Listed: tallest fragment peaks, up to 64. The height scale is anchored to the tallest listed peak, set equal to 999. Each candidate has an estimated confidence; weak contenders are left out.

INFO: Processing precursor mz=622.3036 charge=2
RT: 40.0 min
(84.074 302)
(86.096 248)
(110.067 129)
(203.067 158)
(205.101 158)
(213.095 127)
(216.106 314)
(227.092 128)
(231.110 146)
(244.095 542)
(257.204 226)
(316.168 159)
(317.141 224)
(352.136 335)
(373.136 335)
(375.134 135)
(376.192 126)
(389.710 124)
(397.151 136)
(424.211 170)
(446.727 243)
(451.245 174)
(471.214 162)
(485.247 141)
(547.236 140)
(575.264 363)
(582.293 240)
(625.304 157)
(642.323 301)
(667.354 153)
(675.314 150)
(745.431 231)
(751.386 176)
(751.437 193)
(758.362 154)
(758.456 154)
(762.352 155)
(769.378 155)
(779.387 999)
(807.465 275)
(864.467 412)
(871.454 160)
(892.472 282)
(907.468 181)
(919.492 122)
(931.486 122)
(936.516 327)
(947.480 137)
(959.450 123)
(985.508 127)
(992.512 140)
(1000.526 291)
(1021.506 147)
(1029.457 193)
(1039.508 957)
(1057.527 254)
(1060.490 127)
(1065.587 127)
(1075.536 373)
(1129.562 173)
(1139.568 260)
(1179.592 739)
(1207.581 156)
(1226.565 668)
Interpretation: NEELRHLM[Oxidation]W
Match probability: 99%
Precursor mass error: +8.9 ppm | Share of listed intensity explained: 41% | Bonds covered: 8 of 8 | From protein: Nischarin (NISCH, Q9Y2I1) | Measured neutral mass: 1242.593 Da
Marked peaks:
mz,ion
205.101,y1
352.136,y2
758.362,y5
871.454,y6
1000.526,y7
1129.562,y8
244.095,b2
373.136,b3
642.323,b5
779.387,b6
892.472,b7
446.727,b7 2+
1039.508,b8
807.465,y6-CH4SO
936.516,y7-CH4SO
625.304,b5-NH3
762.352,b6-NH3
1021.506,b8-H2O
751.386,a6
86.096,imm L/I

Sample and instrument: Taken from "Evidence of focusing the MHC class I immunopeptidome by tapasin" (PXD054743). Biological source: Homo sapiens. The study asks whether the peptide-editing chaperone tapasin focuses the MHC class I peptide repertoire toward high-affinity ligands. MHC class I peptides were eluted from 721.220 cells engineered to express tapasin and one of three closely related allomorphs: HLA-B*44:02 (tapasin dependent), HLA-B*44:05 (tapasin independent) or HLA-B*44:05 W147A (tapasin dependent). The peptides of each line were fractionated into pools and analysed by mass spectrometry. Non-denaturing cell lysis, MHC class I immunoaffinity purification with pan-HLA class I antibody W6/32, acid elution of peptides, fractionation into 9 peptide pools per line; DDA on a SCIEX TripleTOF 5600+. Sample conditions: strain: LCL 721.220; material: B-lymphoblast cell line; genotype: HLA-B*44:02 with tapasin; extract: MHC class I immunoaffinity purified peptides, acid eluted; fraction: 5. Digestion protocol: none (no protease). Instrument | TripleTOF 5600.